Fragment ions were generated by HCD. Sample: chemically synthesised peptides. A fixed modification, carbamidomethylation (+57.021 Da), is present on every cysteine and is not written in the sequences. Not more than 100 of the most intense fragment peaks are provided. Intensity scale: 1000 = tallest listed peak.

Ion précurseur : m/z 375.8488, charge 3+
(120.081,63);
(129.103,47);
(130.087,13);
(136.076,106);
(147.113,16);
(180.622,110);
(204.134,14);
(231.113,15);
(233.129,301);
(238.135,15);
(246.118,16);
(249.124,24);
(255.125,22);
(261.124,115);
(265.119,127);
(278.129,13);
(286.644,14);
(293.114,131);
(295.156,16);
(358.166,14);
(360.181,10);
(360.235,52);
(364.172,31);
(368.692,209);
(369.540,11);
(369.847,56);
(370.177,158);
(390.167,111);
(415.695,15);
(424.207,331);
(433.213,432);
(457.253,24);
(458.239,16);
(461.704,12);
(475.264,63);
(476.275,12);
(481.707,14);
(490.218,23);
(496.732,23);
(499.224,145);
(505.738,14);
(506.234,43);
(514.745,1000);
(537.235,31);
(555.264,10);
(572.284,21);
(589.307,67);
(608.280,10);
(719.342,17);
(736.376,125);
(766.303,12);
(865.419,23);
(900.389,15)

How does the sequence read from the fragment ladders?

The precursor appears at m/z 375.8488 with charge 3+; its neutral mass is 1124.525 Da.

The y ions, taken from the C-terminus, build up from water plus a proton (19.018):
y1 147.113: +128.095 = K
y2 204.134: +57.021 = G
y3 360.235: +156.101 = R
y4 475.264: +115.029 = D
y5 589.307: +114.043 = N
y6 736.376: +147.069 = F
y7 865.419: +129.043 = E
Final y -> MH+: 260.11 = perhaps L/I + M(+15.99), or P + Y (order unknown)

With a proton (1.007) as the starting point, the b ladder from the N-terminus reads:
b2 261.124: +260.117 = perhaps L/I + M(+15.99), or P + Y (order unknown)
b3 390.167: +129.043 = E
b4 537.235: +147.068 = F
b6 766.303: +229.068 = perhaps D + N (order unknown)
From the last b ion to the whole peptide (MH+, less water): 341.22 = a gap, not read here

Partial sequence: (260.117 Da)EFNDRGK.

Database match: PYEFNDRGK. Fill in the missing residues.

PY accounts for the 260.117 gap (calc. 260.116).
The whole peptide comes to 1124.525 Da, against 1124.525 measured.

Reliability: 0.99
Fragment assignments: 120.081 = F immonium; 129.103 = y1-18; 130.087 = y1-17; 136.076 = Y immonium; 147.113 = y1; 180.622 = y3^2; 204.134 = y2; 233.129 = a2; 238.135 = y4^2; 261.124 = b2; 265.119 = int. YE-28; 286.644 = y5-17^2; 293.114 = int. YE; 295.156 = y5^2; 360.181 = y6-17^2; 360.235 = y3; 368.692 = y6^2; 369.847 = p-18^3; 370.177 = p-17^3; 390.167 = b3; 424.207 = y7-18^2; 433.213 = y7^2; 457.253 = y4-18; 458.239 = y4-17; 461.704 = b7^2; 475.264 = y4; 481.707 = b8-17^2; 490.218 = b8^2; 505.738 = y8-18^2; 506.234 = y8-17^2; 514.745 = y8^2; 537.235 = b4; 572.284 = y5-17; 589.307 = y5; 719.342 = y6-17; 736.376 = y6; 766.303 = b6; 865.419 = y7